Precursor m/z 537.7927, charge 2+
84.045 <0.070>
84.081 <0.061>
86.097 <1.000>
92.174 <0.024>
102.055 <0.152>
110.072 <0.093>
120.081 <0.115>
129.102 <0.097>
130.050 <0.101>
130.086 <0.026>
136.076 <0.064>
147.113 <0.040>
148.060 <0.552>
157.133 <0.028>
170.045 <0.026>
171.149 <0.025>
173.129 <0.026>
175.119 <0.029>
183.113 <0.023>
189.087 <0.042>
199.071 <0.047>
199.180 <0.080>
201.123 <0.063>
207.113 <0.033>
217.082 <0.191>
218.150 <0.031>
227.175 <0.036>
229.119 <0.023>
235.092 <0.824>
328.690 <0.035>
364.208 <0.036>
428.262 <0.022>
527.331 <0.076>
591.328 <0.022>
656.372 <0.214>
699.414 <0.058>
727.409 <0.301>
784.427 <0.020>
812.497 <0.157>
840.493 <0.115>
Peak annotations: 84.045 -> E-H2O immonium, 86.097 -> L/I immonium, 102.055 -> E immonium, 130.050 -> y1-H2O, 148.060 -> y1, 173.129 -> TV-CO internal, 183.113 -> TV-H2O internal, 201.123 -> TV internal, 217.082 -> y2-H2O, 229.119 -> VE internal, 235.092 -> y2, 328.690 -> b6++, 364.208 -> b7++, 428.262 -> b4, 527.331 -> b5, 656.372 -> b6, 699.414 -> a7, 727.409 -> b7, 812.497 -> a8, 840.493 -> b8
Assignment: RGLTVEAISE, secure, 99%
PTMs: none
Theoretical neutral mass: 1073.5717 Da
Explained intensity: 81%
Cleavages seen: 6 of 9
Species: Aliivibrio salmonicida

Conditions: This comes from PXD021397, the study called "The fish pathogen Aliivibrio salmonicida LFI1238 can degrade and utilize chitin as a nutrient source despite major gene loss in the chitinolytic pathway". The sample derives from Aliivibrio salmonicida LFI1238. Conditions of this sample: strain: LFI1238; medium: minimal medium with 1% beta-chitin as sole carbon source; time: mid-exponential phase. Peptides were produced with trypsin as the protease. Spectra from Q Exactive, fragmentation method HCD.